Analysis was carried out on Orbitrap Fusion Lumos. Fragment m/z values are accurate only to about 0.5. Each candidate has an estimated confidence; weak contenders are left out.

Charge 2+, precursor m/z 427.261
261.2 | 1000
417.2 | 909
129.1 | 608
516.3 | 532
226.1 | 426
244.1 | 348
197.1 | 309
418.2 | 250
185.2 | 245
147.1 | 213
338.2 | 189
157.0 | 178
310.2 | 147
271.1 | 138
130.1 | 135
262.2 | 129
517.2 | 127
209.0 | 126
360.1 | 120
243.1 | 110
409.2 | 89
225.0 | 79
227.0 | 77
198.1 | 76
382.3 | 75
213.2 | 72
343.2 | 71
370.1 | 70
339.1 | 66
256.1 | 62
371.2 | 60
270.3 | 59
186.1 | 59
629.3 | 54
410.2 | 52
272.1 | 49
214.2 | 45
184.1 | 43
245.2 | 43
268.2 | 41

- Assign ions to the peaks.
  147.1 is y1+, 261.2 is y2+, 360.1 is y3+, 417.2 is y4+, 209.0 is y4++, 516.3 is y5+, 629.3 is y6+, 225.0 is b2+, 338.2 is b3+, 129.1 is y1-H2O+, 243.1 is y2-H2O+, 343.2 is y3-NH3+, 197.1 is a2+, 310.2 is a3+, 517.2 is y5+ 13C

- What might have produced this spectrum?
  [-17.0265]-QLIVGVNK
Assignment confidence: 98%
Runners-up: none in contention

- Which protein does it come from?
  Elongation factor 1-alpha 1 (Eef1a1, P10126), residues 147 to 154 (shared; other genes: 2).

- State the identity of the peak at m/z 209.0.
  At m/z 209.0 the ion is y4++, which denotes the last 4 residues (GVNK), charge 2+.

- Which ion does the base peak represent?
  Peak at m/z 261.2, assigned y2+: the last 2 residues (NK), charge 1+.

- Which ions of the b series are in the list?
  b2 and b3.